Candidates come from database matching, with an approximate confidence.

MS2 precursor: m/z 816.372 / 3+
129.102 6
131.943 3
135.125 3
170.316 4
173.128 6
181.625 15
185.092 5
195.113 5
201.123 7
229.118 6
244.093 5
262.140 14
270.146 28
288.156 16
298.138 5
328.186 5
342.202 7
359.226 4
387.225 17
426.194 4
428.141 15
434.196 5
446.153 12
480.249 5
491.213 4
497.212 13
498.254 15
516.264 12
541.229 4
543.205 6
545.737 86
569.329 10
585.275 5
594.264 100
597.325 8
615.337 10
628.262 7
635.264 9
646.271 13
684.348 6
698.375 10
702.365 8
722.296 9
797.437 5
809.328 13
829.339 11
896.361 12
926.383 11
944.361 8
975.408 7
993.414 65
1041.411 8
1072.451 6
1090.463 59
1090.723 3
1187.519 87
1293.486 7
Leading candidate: SSLVEVSIGGESDPPPSSSGSGGDDK
Reliability: near certain
Modified residues: none
Theoretical neutral mass: 2446.0983 Da
Share of listed intensity explained: 78%
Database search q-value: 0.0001
Measured neutral mass: 2446.094 Da
Cleavage: one end was not made by the enzyme
Stretches of unproven order: S1-L3, I8-D13, G20-S21, G22-D24, D25-K26
Ion assignments: y1-H2O 129.102; int(SL-CO) 173.128; int(PS) 185.092; int(PP) 195.113; int(SL) 201.123; int(VE) 229.118; int(GGE) 244.093; y2 262.140; b3-H2O 270.146; b3 288.156; int(VEV) 328.186; int(LVE) 342.202; b4 387.225; y5 491.213; y11^2 497.212; b5-H2O 498.254; b5 516.264; y12^2 545.737; y13^2 594.264; b6-H2O 597.325; b6 615.337; y7 635.264; b7 702.365; y8 722.296; b8-H2O 797.437; y9 809.328; y10 896.361; y11-H2O 975.408; y11 993.414; y12-H2O 1072.451; y12 1090.463; y13 1187.519

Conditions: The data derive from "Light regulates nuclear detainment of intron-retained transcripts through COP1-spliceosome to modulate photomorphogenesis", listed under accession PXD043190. The analysed material came from Arabidopsis thaliana. Conditions of this sample: genotype: DCS1 overexpression (YFP tag); treatment: immunoprecipitation bait DCS1 (YFP tag). For digestion, trypsin was used. Mass spectrometer Orbitrap Fusion, fragmentation HCD.